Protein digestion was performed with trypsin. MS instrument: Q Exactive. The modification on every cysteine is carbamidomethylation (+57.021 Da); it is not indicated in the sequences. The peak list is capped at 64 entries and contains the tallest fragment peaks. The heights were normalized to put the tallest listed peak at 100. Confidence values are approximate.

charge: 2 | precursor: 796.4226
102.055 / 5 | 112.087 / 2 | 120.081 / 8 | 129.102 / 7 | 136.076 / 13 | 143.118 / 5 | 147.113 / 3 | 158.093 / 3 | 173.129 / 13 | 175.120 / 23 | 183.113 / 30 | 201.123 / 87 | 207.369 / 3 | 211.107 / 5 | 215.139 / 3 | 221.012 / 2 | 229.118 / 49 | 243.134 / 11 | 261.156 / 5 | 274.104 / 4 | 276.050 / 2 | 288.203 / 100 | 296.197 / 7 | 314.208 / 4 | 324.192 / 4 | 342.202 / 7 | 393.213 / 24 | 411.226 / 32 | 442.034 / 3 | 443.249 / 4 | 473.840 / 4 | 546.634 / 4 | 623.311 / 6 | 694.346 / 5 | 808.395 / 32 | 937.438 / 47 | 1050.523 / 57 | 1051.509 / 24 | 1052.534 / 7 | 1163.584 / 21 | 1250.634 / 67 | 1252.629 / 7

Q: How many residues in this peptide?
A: 14 residues long.

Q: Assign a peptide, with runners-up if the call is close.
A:
  EVISILENAGYDLR (99%)

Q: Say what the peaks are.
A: 288.203 -> y2; 201.123 -> a2; 1250.634 -> y11; 1050.523 -> y9; 229.118 -> b2; 937.438 -> y8; 411.226 -> b4-H2O; 808.395 -> y7; 175.120 -> y1; 136.076 -> immonium Y; 243.134 -> internal-LE; 342.202 -> b3; 623.311 -> y5; 102.055 -> a1; 694.346 -> y6; 211.107 -> b2-H2O; 324.192 -> b3-H2O; 314.208 -> a3; 443.249 -> internal-SILE; 158.093 -> y1-NH3; 215.139 -> internal-LE-CO; 112.087 -> immonium R-NH3